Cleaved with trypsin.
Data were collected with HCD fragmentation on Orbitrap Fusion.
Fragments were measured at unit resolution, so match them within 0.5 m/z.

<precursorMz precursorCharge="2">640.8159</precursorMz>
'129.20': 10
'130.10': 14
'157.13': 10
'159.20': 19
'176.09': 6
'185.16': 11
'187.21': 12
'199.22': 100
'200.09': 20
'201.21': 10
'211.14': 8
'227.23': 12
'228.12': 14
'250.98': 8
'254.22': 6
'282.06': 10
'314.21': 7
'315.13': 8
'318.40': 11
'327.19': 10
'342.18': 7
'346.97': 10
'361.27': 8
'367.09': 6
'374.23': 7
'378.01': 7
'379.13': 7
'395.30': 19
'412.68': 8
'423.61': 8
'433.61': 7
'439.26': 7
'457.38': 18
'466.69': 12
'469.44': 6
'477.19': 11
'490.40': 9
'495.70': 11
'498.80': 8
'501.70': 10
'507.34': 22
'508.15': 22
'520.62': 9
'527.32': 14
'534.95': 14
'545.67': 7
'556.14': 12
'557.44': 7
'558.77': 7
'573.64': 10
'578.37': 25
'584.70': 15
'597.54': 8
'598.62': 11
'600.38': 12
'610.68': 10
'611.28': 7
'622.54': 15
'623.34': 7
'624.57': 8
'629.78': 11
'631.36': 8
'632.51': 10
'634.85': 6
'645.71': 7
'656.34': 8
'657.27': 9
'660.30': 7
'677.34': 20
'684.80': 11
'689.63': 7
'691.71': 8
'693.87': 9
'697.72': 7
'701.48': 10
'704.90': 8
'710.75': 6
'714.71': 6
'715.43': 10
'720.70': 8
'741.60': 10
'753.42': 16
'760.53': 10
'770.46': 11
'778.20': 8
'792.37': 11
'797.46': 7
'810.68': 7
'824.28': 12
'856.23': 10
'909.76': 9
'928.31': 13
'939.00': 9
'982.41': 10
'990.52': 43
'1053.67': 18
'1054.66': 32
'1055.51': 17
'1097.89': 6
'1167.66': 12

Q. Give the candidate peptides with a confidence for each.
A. LIDDM(ox)VASC(cam)LK
Probability: 0.99

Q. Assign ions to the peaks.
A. 507.34 y4+, 578.37 y5+, 677.34 y6+, 824.28 y7+, 1054.66 y9+, 1167.66 y10+, 227.23 b2+, 342.18 b3+, 457.38 b4+, 129.20 y1-H2O+, 130.10 y1-NH3+, 660.30 y6-NH3+, 439.26 b4-H2O+, 199.22 a2+, 314.21 a3+, 1055.51 y9+ M+1